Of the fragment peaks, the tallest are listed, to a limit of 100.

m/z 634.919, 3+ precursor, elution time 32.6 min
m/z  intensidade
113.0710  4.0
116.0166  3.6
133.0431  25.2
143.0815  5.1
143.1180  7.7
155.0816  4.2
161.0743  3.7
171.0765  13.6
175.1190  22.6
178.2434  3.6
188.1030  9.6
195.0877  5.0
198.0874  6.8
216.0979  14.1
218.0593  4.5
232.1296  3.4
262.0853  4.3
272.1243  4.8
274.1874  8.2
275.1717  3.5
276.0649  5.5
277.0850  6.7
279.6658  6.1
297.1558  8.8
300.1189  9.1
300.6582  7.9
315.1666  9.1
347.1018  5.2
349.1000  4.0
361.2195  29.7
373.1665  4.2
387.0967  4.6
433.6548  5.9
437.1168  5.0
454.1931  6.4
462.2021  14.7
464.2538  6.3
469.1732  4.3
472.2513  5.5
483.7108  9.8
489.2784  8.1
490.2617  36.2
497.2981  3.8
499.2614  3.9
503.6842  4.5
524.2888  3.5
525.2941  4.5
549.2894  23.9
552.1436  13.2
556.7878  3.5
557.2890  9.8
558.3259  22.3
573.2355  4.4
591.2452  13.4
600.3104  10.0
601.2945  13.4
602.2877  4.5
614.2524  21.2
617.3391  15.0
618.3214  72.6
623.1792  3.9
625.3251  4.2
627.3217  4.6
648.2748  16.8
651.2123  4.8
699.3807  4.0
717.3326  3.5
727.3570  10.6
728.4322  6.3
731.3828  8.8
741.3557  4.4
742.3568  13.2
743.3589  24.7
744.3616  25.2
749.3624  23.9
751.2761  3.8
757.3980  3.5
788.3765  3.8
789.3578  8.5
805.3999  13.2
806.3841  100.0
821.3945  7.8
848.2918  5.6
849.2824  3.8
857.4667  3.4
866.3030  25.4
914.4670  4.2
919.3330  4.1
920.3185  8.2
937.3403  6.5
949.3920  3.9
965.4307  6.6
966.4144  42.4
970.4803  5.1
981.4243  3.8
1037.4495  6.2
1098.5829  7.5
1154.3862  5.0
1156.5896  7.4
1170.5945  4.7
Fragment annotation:
- C(cam) immonium, 133.0431
- y1, 175.1190
- a2, 188.1030
- b2-H2O, 198.0874
- b2, 216.0979
- int. C(+57.02)G, 218.0593
- y2, 274.1874
- int. C(+57.02)D, 276.0649
- int. M(+15.99)E, 277.0850
- b3-H2O, 297.1558
- y5-H2O(2+), 300.6582
- b3, 315.1666
- int. C(+57.02)DA, 347.1018
- int. C(+57.02)GM, 349.1000
- y3, 361.2195
- int. M(+15.99)EC(+57.02), 437.1168
- b4, 462.2021
- y4-H2O, 472.2513
- y8(2+), 483.7108
- y4, 490.2617
- int. M(+15.99)EC(+57.02)D, 552.1436
- b5-H2O, 573.2355
- b5, 591.2452
- y5-H2O, 600.3104
- y5-NH3, 601.2945
- y5, 618.3214
- y6, 749.3624
- b6, 751.2761
- y7-H2O, 788.3765
- y7-NH3, 789.3578
- y7, 806.3841
- b7-H2O, 848.2918
- b7-NH3, 849.2824
- b7, 866.3030
- b8-H2O, 919.3330
- b8-NH3, 920.3185
- b8, 937.3403
- y8-NH3, 949.3920
- y8, 966.4144
- y9, 1037.4495
- b10, 1154.3862
Peptide call: NTVM(+15.99)EC(+57.02)DAC(+57.02)GMQQ(+0.98)SVR
Match confidence: 80%
Runners-up: NTVM(+15.99)EC(+57.02)DAC(+57.02)GMQ(+0.98)QSVR (prob. 15%)
These differ only in where the modification sits.
Protein: Cartilage oligomeric matrix protein (COMP, P49747)
Protein positions: 64-79

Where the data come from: Species: Homo sapiens. Digestion protease: trypsin. Acquisition: HCD on Orbitrap Fusion Lumos.